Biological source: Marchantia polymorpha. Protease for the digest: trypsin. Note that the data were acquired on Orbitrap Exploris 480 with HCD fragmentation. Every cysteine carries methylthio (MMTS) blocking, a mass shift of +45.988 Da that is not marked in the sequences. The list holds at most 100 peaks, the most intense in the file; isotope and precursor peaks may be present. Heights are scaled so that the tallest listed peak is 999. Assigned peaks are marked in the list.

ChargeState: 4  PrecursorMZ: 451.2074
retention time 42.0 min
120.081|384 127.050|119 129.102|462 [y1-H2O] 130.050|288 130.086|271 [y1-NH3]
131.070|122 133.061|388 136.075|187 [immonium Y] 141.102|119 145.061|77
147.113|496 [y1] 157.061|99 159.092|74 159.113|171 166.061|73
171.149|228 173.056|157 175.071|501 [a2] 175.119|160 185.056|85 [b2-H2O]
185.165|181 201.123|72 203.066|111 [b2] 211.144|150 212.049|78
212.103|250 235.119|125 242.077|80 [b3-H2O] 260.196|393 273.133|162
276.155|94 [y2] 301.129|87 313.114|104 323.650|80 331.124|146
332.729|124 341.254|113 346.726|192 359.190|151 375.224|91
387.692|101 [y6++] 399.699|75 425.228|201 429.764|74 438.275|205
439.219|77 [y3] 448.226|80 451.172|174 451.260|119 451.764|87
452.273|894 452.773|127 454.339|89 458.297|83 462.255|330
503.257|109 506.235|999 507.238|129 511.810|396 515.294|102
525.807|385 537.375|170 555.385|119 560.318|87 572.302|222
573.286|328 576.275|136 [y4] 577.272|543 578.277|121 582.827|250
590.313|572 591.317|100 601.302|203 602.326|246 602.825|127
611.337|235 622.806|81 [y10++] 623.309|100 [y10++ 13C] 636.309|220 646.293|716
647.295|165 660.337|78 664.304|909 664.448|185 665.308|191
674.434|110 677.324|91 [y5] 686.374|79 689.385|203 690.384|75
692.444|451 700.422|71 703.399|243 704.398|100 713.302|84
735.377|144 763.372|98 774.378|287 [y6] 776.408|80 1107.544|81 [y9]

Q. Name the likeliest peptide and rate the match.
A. DSGSNPHGYLPTHYEK
Probability correct: 0.99
Likely co-fragmented peptide: RFSDASVQSDIK, charge 3, m/z 451.56; its peaks: 260.196 = y2; 375.224 = y3; 462.255 = y4; 506.235 = b4; 577.272 = b5; 590.313 = y5; 664.304 = b6; 689.385 = y6; 763.372 = b7